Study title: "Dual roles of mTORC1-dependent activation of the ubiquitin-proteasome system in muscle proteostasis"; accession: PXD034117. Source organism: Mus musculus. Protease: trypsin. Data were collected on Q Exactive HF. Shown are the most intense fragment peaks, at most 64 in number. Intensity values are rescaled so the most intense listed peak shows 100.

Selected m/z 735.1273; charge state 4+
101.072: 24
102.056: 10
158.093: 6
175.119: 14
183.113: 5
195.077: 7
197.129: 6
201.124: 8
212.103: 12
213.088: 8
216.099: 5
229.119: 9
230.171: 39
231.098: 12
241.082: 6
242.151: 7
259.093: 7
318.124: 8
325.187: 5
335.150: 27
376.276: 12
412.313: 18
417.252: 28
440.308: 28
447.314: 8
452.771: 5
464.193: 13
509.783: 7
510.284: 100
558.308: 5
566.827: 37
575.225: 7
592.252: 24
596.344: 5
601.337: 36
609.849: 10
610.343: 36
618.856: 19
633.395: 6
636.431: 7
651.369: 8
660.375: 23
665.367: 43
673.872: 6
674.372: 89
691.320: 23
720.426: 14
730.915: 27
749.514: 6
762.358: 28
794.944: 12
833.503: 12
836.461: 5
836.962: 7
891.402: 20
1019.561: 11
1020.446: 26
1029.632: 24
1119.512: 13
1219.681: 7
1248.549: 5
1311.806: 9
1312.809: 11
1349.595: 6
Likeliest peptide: (tmt)-K(tmt)MDADLSQLQTEVEEAVQEC(cam)R, 0.99
PTMs: a TMT 6/10/11-plex tag on the N-terminus, a TMT 6/10/11-plex tag on K1 and carbamidomethylation on C20
Elemental formula: C116[13C]8H207N31[15N]2O44S2
Calculated mass: 2936.4625 Da
Cleavages seen: 18 of 20
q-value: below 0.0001
Species: Mus musculus
Precursor neutral mass: 2936.480 Da
Order not shown by the fragments: K1-D3
Peak labels:
175.119,y1
335.150,y2
464.193,y3
592.252,y4
691.320,y5
762.358,y6
891.402,y7
1020.446,y8
1119.512,y9
1248.549,y10
1349.595,y11
833.503,b3
417.252,b3++
452.771,b4++
1019.561,b5
510.284,b5++
566.827,b6++
1219.681,b7
610.343,b7++
674.372,b8++
730.915,b9++
794.944,b10++
158.093,y1-NH3
318.124,y2-NH3
575.225,y4-NH3
558.308,b6-NH3++
601.337,b7-H2O++
665.367,b8-H2O++
836.461,b11-H2O++
836.962,b11-NH3++
183.113,internal-LS-H2O
201.124,internal-LS
213.088,internal-TE-H2O
216.099,internal-SQ
229.119,internal-DL
231.098,internal-TE
241.082,internal-EE-H2O
242.151,internal-QL
259.093,internal-EE
101.072,imm. Q
102.056,imm. E
230.171,whole tag